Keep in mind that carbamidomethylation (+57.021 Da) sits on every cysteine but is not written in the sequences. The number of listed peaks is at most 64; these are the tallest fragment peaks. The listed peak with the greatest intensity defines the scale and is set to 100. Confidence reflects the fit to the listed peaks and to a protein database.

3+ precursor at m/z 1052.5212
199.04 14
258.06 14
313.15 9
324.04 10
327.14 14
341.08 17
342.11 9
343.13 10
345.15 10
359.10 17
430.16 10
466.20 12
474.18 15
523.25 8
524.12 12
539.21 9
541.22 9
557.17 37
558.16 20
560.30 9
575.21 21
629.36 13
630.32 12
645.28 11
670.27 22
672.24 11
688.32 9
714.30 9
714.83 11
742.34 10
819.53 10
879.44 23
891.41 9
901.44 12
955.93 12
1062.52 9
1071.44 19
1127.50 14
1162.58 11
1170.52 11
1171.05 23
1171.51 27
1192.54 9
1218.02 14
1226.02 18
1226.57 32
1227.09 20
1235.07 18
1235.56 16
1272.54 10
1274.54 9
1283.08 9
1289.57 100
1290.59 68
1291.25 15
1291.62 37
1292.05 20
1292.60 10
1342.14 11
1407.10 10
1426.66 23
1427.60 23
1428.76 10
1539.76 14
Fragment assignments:
466.20,y3 +YQR
629.36,y4 +Y
742.34,y5 +I
879.44,y6 +H
1192.54,y9 +NQA
1289.57,y10 +P
645.28,y10(2+)
1426.66,y11 +H
1539.76,y12 +L
955.93,y15(2+) +ELQ
1127.50,y18(2+) +LTE
1171.05,y19(2+) +S
1235.07,y20(2+) +Q
1291.25,y21(2+) +I
1342.14,y22(2+) +T
345.15,b3 +DTQ
474.18,b4 +E
575.21,b5 +T
688.32,b6 +I
1272.54,y10-NH3
199.04,b2-H2O
327.14,b3-H2O
557.17,b5-H2O
670.27,b6-H2O
714.30,y17(3+) or y11(2+)
1290.59,y10 iso1
1427.60,y11 iso1
Candidates:
#1 DTQETIQSLTEELQLHPNQAHIYYQR - very high, 99%
PTMs: none | Monoisotopic mass: 3154.5320 Da | Intensity explained: 52% | Backbone bonds with an ion: 15 of 25 | Protein's organism: Trichodesmium erythraeum | Measured neutral mass: 3154.542 Da

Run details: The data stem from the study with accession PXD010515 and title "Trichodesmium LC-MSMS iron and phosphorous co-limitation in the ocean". The sample under study is from Trichodesmium erythraeum IMS101. Recorded for this sample: strain: IMS101. Protease: trypsin. Recorded on Orbitrap Fusion. Expect fragment mass errors of up to 0.5 m/z.